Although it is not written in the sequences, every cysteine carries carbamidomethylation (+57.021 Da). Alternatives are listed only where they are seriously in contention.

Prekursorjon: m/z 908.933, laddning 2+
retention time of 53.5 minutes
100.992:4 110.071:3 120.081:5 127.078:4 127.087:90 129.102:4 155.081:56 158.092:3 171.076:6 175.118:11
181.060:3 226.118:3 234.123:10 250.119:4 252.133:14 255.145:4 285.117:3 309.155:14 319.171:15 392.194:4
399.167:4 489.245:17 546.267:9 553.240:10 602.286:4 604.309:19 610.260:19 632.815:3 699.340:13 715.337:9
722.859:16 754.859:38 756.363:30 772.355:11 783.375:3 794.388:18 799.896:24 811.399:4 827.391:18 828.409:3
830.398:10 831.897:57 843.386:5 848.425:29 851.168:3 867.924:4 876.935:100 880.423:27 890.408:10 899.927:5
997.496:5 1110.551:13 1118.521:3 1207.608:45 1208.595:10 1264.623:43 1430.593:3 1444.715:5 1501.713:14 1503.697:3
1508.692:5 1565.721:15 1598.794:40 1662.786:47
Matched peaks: y1 +R at 175.118; y3 +SG at 319.171; y6 +PGE at 602.286; y7 +P at 699.340; y8 +G at 756.363; y9 +A at 827.391; y11 +GL at 997.496; y12 +P(ox) at 1110.551; y13 +P at 1207.608; y13++ at 604.309; y14 +G at 1264.623; y14++ at 632.815; y16++ +PM(ox) at 754.859; y17 +G at 1565.721; y17++ at 783.375; y18 +P at 1662.786; y18++ at 831.897; y19++ +P at 880.423; b2 +GP at 155.081; b3 +P at 252.133; b4 +G at 309.155; b6 +PM(ox) at 553.240; b7 +G at 610.260; b13 at 1118.521; y1-NH3 at 158.092; y16-CH4SO at 1444.715; y16-CH4SO++ at 722.859; y18-CH4SO at 1598.794; y18-CH4SO++ at 799.896; y19-CH4SO++ at 848.425; b3-H2O at 234.123; b6-CH4SO at 489.245; b7-CH4SO at 546.267; a2 at 127.087; prec-CH4SO++ at 876.935; prec-H2O++ at 899.927; int(P(ox)G) at 171.076; int(AGP) at 226.118; int(PGPM(ox)) at 399.167
Assignment: GPPGPM(ox)GPP(ox)GLAGPPGESGR (0.65) / GPPGP(ox)MGPP(ox)GLAGPPGESGR (0.25)
The site of the modification is ambiguous.

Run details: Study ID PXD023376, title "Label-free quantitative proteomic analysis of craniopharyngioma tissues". Derived from Homo sapiens. The sample: material: tumor tissue; clinical group: papillary craniopharyngioma. The proteins had been digested by trypsin. Instrument: Q Exactive Plus (fragmentation by HCD).